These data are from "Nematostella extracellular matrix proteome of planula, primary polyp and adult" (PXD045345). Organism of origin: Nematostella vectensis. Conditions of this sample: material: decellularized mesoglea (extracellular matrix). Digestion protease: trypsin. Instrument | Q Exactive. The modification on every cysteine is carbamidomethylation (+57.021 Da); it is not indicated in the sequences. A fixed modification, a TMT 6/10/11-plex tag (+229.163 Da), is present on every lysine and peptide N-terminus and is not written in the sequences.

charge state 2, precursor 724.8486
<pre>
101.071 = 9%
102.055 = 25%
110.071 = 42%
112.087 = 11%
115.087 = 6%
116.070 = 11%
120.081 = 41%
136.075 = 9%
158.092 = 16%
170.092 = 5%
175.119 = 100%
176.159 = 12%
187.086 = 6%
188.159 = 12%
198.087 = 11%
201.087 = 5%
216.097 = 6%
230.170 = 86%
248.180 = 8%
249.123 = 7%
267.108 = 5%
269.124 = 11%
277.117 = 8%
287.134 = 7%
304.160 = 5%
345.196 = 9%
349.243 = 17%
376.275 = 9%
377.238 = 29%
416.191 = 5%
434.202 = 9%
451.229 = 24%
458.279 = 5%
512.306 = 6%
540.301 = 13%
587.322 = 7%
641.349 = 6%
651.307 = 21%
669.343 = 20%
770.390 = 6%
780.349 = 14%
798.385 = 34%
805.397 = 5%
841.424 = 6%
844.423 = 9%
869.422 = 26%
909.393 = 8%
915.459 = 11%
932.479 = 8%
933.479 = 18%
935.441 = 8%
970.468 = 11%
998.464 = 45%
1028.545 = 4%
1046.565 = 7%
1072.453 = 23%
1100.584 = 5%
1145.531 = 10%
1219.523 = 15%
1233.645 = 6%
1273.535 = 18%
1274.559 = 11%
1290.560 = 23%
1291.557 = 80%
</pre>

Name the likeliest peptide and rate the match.
#1 FYEEAEFER - 0.99

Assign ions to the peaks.
y1: 175.119
intact tag: 230.170
b6: 998.464
imm F: 120.081
b4: 798.385
b1: 377.238
b5: 869.422
imm E: 102.055
y3: 451.229
y8: 1072.453
y5: 651.307
b3: 669.343
a1: 349.243
y1-NH3: 158.092
y6: 780.349
b2: 540.301
a6: 970.468
imm R-NH3: 112.087
b7: 1145.531
imm Y: 136.075
y3-NH3: 434.202
y7: 909.393
EF internal: 277.117
y2-NH3: 287.134
EF-CO internal: 249.123
a2: 512.306
a4: 770.390
a5: 841.424
a3: 641.349
EA internal: 201.087
y2: 304.160